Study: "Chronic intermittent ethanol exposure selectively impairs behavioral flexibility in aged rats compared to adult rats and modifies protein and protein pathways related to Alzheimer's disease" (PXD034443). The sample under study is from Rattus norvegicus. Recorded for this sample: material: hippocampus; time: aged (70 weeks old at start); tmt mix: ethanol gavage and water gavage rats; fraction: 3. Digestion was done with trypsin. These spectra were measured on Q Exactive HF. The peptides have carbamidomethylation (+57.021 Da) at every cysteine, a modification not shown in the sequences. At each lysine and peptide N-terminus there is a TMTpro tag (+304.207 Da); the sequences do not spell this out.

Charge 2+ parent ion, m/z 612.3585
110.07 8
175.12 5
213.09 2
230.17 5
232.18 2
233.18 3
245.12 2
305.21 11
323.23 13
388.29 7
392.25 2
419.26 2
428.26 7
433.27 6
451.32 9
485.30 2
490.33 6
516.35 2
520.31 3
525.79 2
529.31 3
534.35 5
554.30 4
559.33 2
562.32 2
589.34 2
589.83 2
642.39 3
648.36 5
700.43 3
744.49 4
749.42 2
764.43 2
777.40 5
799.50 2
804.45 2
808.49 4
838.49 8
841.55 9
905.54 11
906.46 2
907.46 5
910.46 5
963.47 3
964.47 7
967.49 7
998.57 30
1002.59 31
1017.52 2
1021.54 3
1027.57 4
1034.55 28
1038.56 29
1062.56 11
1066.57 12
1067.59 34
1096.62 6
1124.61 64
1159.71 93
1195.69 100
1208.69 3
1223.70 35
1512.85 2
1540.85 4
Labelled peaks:
175.12	y1
245.12	y2-NH3
305.21	cleaved tag
419.26	b1
490.33	a2
642.39	y6-CH4SO
700.43	b4-CH4SO
764.43	b4
799.50	b5-CH4SO
1223.70	precursor
Suggested sequence: NVM(+15.99)VVVSR
Chance of being right: 0.90
Lower-ranked matches: n/a
Mods: oxidation on M3
Precursor error: -0.3 ppm
Explained intensity: 10%
Bond coverage: 3 of 7
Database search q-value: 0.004
From protein: Protein IMPACT (Impact, Q5GFD9)
Position in protein: 257-264
Protein's organism: Rattus norvegicus
Observed mass: 1222.702 Da